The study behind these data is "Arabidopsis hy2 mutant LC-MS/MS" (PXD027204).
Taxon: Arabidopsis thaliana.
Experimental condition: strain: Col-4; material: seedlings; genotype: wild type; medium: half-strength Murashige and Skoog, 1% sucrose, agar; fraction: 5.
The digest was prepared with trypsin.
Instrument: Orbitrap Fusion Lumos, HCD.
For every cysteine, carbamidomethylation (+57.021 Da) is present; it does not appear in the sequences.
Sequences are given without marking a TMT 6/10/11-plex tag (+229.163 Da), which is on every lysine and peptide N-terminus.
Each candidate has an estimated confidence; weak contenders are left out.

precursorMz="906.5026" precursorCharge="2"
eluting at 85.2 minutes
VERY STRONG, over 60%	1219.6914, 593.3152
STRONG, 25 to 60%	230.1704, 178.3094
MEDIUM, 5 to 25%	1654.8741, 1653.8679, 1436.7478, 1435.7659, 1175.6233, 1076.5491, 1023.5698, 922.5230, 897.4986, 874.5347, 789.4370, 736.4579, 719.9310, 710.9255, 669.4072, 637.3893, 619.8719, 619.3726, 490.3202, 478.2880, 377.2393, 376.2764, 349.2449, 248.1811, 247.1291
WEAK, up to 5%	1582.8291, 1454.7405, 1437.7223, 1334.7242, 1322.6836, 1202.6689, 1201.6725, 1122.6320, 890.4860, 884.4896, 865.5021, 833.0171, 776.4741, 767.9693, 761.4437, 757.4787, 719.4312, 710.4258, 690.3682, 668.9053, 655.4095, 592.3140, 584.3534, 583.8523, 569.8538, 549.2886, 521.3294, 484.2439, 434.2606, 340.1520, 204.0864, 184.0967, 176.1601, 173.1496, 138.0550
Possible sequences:
#1 FTDPVTGEVFNK (almost certain)
Formula: C78[13C]8H132N16[15N]2O24
Calculated monoisotopic mass: 1810.9871 Da
Intensity explained: 67%
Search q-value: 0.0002
Order taken from the database: none
Fragment assignments: 230.1704: whole tag | 349.2449: a1 | 376.2764: y1 | 377.2393: b1 | 478.2880: b2 | 484.2439: internal PVTGE | 490.3202: y2 | 593.3152: b3 | 637.3893: y3 | 690.3682: b4 | 719.4312: y4-17 | 736.4579: y4 | 761.4437: a5 | 789.4370: b5 | 865.5021: y5 | 890.4860: b6 | 897.4986: precursor-18^2 | 922.5230: y6 | 1023.5698: y7 | 1076.5491: b8 | 1122.6320: y8 | 1175.6233: b9 | 1201.6725: y9-18 | 1202.6689: y9-17 | 1219.6914: y9 | 1322.6836: b10 | 1334.7242: y10 | 1435.7659: y11